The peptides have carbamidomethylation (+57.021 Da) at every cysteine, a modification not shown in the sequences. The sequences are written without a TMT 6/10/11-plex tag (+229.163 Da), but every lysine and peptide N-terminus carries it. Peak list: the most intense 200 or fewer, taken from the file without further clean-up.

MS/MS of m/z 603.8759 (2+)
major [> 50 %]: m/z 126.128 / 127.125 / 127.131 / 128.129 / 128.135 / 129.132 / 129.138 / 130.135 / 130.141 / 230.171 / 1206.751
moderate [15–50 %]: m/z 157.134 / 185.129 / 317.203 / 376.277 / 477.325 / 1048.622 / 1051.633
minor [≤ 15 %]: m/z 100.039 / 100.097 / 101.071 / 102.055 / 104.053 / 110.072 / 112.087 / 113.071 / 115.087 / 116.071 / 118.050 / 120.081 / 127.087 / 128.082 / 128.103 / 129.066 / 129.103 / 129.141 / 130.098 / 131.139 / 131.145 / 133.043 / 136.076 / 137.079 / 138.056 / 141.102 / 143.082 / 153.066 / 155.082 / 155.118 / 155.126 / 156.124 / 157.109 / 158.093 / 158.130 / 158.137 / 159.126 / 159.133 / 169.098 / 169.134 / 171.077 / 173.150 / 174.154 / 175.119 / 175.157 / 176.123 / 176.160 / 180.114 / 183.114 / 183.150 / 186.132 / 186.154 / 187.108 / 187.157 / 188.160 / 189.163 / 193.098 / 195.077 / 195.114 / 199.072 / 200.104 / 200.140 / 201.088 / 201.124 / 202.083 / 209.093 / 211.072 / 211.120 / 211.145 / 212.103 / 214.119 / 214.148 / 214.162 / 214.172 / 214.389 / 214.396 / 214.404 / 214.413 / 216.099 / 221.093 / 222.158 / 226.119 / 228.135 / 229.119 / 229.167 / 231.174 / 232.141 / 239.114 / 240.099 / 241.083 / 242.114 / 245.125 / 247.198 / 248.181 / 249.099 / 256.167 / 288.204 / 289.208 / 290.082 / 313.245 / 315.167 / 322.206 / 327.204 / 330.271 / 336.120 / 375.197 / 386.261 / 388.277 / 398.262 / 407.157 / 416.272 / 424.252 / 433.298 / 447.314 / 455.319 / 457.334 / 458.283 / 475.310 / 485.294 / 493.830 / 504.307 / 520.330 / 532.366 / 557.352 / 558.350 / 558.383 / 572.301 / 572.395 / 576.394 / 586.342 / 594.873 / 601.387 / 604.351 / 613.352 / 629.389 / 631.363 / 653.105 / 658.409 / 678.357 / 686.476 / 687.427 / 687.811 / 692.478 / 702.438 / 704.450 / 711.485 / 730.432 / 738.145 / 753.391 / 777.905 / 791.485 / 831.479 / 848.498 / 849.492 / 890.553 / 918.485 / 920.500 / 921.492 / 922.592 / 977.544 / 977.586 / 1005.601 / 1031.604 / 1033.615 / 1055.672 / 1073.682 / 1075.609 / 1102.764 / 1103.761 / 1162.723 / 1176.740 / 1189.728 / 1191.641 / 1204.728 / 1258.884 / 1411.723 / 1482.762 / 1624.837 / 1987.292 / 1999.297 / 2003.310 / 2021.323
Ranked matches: {"SVSQVTK": "99%"}
PTMs: only the fixed ones | Chemical formula: C47[13C]8H97N11[15N]2O16 | Intensity explained: 71% | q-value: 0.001 | Neutral mass: 1205.737 Da | Order not fixed by the main ion series: none
Marked peaks: 101.071 Imm-Q | 126.128 reporter ion | 127.125 reporter ion | 127.131 reporter ion | 128.129 reporter ion | 128.135 reporter ion | 129.132 reporter ion | 129.138 reporter ion | 129.141 reporter ion | 130.135 reporter ion | 130.141 reporter ion | 131.139 reporter ion | 131.145 reporter ion | 230.171 cleaved tag | 231.174 cleaved tag isotope | 289.208 a1 | 315.167 internal VSQ | 317.203 b1 | 376.277 y1 | 388.277 a2 | 398.262 b2-H2O | 416.272 b2 | 475.310 a3 | 477.325 y2 | 485.294 b3-H2O | 558.383 y3-H2O | 576.394 y3 | 594.873 precursor-H2O 2+ | 613.352 b4-H2O | 631.363 b4 | 687.427 y4-NH3 | 702.438 a5 | 704.450 y4 | 730.432 b5 | 791.485 y5 | 831.479 b6 | 890.553 y6 | 1206.751 precursor

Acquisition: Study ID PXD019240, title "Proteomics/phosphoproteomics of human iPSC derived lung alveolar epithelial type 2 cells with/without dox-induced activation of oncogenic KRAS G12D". Sampled organism(s): Homo sapiens. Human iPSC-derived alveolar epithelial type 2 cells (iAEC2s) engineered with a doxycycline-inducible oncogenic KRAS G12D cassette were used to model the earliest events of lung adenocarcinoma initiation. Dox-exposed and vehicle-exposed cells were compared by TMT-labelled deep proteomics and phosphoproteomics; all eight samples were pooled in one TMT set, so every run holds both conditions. Conditions of this sample: strain: iPSC line with NKX2-1 GFP and SFTPC tdTomato reporters; material: iPSC-derived alveolar epithelial type 2 cells; genotype: doxycycline-inducible KRAS G12D in AAVS1; extract: whole proteome; tmt mix: doxycycline vs vehicle. The enzyme used for digestion was trypsin. Source instrument: Q Exactive HF-X. Fragment m/z values are singly charged equivalents where a charge could be assigned, and as recorded otherwise.